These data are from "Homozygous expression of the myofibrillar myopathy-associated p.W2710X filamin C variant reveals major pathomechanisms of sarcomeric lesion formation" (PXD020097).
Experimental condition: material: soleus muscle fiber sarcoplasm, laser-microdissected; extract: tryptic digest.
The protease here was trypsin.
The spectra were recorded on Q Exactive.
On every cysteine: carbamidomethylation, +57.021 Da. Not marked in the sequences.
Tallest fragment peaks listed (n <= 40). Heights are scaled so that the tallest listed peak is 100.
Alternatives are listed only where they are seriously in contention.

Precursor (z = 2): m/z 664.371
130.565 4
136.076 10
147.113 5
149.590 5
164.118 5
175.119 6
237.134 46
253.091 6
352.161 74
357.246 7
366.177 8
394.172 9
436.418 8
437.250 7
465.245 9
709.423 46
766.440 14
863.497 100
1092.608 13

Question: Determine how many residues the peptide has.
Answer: A total of 13 residues.

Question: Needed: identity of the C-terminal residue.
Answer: K, that is, lysine.

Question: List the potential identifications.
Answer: VHDIPGPPTGPIK (almost certain)

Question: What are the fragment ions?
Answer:
147.113 → y1
357.246 → y3
709.423 → y7
766.440 → y8
863.497 → y9
237.134 → b2
352.161 → b3
465.245 → b4
437.250 → a4
253.091 → internal-HD
366.177 → internal-HDI

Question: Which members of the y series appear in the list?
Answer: y1, y3, y7, y8 and y9.

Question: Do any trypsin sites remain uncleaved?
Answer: None.

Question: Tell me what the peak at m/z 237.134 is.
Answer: m/z 237.134 = b2; the first 2 residues (VH), charge 1+.

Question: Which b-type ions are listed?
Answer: b2, b3 and b4.